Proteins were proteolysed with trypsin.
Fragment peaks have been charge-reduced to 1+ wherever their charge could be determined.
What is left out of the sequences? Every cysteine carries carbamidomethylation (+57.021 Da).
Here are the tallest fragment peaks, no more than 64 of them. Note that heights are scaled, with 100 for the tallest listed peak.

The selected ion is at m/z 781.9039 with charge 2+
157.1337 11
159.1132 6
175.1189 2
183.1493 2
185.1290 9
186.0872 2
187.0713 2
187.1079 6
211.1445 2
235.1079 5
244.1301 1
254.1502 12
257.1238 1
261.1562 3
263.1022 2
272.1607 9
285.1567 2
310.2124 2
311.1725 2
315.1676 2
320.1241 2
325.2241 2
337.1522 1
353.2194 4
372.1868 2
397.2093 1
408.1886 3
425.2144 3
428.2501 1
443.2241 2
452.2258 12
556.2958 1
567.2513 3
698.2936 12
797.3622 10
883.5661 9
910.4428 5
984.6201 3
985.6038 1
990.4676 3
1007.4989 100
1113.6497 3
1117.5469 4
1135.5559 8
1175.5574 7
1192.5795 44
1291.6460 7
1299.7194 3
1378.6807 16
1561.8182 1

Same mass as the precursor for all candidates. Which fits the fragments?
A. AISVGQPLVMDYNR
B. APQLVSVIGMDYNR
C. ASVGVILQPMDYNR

The answer is A. How many b and y ions match? 14 for A, 4 for B and 5 for C.

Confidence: very high
Annotated peaks: {"175.1189": "y1", "452.2258": "y3", "567.2513": "y4", "698.2936": "y5", "797.3622": "y6", "910.4428": "y7", "1007.4989": "y8", "1135.5559": "y9", "1192.5795": "y10", "1291.6460": "y11", "1378.6807": "y12", "185.1290": "b2", "272.1607": "b3", "428.2501": "b5", "990.4676": "y8-NH3", "1117.5469": "y9-H2O", "1175.5574": "y10-NH3", "254.1502": "b3-H2O", "353.2194": "b4-H2O", "157.1337": "a2", "159.1132": "int SV-CO", "183.1493": "int PL-CO", "186.0872": "int GQ", "187.1079": "int SV", "211.1445": "int PL", "244.1301": "int SVG", "285.1567": "int VGQ", "310.2124": "int PLV", "372.1868": "int SVGQ"}